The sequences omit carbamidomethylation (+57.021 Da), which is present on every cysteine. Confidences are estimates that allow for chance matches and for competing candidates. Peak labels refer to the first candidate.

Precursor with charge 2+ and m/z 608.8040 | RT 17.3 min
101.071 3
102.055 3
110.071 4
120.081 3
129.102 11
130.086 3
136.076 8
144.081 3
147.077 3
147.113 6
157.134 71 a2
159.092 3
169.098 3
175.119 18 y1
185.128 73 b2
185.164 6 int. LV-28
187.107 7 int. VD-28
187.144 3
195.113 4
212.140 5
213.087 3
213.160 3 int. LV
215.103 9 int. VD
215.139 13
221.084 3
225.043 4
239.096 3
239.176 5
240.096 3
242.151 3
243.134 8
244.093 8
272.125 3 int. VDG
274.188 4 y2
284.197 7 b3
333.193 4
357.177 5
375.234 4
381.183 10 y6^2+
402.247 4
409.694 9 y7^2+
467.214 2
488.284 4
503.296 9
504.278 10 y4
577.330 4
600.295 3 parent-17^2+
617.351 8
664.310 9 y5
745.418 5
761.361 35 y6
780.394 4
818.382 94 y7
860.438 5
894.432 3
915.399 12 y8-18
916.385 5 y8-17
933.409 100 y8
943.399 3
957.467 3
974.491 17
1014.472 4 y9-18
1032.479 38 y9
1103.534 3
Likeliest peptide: ALVDGPCTQ(deam)VR, leaning
Neutral mass: 1215.593 Da

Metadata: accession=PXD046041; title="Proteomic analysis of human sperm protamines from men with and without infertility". The origin of the sample is Homo sapiens. Conditions of this sample: material: sperm; extract: acid-extracted protamines, gel bands of protamine 1 and 2. The sample was digested using trypsin. Instrument for these spectra: Orbitrap Fusion Lumos.